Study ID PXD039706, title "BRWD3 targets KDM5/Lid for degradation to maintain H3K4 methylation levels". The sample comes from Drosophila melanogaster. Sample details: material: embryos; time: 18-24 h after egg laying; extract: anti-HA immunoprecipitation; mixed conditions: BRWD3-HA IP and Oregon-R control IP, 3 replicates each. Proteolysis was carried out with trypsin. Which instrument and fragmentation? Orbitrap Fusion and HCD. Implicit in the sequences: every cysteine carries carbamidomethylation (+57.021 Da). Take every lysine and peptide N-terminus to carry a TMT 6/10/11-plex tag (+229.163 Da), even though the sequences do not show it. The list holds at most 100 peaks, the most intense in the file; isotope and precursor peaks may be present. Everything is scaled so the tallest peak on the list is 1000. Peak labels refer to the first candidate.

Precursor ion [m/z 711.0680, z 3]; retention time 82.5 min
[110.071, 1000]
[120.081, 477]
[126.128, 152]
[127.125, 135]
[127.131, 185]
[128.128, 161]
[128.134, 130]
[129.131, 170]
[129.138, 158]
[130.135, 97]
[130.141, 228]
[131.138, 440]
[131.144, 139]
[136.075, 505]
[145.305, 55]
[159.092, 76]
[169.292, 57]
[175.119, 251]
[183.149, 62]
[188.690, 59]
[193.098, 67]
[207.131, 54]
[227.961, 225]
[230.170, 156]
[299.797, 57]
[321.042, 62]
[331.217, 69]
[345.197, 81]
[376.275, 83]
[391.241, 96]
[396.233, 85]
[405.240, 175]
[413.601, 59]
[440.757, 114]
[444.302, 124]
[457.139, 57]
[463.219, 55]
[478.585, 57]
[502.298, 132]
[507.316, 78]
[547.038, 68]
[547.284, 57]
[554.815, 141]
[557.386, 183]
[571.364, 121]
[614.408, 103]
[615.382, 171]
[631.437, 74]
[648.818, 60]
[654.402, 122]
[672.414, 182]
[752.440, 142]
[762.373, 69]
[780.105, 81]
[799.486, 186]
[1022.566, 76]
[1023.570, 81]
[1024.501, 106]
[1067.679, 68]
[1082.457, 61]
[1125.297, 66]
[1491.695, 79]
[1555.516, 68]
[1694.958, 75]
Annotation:
175.119	y1 +R
502.298	y4 +VVE
615.382	y5 +L
752.440	y6 +H
1022.566	y9 +GNV
331.217	b1 +T
444.302	b2 +L
557.386	b3 +I
614.408	b4 +G
799.486	b6 +QG
110.071	imm. H
120.081	imm. F
136.075	imm. Y
230.170	cleaved tag
126.128	tag reporter
127.125	tag reporter
127.131	tag reporter
128.128	tag reporter
128.134	tag reporter
129.131	tag reporter
129.138	tag reporter
130.135	tag reporter
130.141	tag reporter
131.138	tag reporter
131.144	tag reporter
1023.570	y9 isotope
ID: TLIGQGYFGNVHLVVER
Conf.: 0.99
Mods: only the fixed ones
Formula: C95[13C]4H156N25[15N]O26
Monoisotopic mass: 2130.1789 Da
Error: +1.6 ppm
Cleavages seen: 10 of 16
Protein match: non-specific serine/threonine protein kinase (sti, M9PI41)
Position in protein: 117-133
Observed mass: 2130.182 Da
Residues whose order the peaks leave open: Q5-G6, Y7-F8, G9-V11, V14-E16